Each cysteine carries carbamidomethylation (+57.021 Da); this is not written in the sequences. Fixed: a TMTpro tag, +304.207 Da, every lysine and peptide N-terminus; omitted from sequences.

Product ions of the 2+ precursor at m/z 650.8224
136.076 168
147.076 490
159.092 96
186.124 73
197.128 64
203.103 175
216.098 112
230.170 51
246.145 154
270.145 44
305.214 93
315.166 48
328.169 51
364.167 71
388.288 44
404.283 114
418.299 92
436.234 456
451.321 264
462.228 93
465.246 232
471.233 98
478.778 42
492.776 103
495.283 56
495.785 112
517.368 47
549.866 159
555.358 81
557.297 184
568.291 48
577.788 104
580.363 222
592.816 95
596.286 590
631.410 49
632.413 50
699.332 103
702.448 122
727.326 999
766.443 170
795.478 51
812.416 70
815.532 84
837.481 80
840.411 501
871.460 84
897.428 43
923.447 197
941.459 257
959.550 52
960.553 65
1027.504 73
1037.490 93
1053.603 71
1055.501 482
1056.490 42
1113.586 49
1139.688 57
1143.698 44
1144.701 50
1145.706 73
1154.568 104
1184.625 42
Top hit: CMMLTNVQ - 99%
Mods: only the fixed ones; Chemical formula: C47[13C]7H94N12[15N]2O16S3; Mass error: -0.6 ppm; Cleavages seen: 7 of 7; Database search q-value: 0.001; Protein match: Protein furry homolog (Fry, E9Q8I9); Location: 577-584; Measured neutral mass: 1299.630 Da; Order not shown by the fragments: none
Fragment annotation:
b3 727.326
b2 596.286
b4 840.411
y1 147.076
b6 1055.501
b5 941.459
b1 465.246
b5-18 923.447
y5-17 557.297
y2 246.145
internal TN 216.098
b7 1154.568
a3 699.332
tag ion 305.214
b6-18 1037.490
a6 1027.504
a4 812.416
a2 568.291
internal TNV 315.166

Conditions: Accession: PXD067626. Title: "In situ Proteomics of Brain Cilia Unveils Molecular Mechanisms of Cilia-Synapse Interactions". The sample comes from Mus musculus. The sample: extract: streptavidin-enriched biotinylated proteins; fraction: fraction 7. The enzyme used for digestion was trypsin. Fragmented by HCD.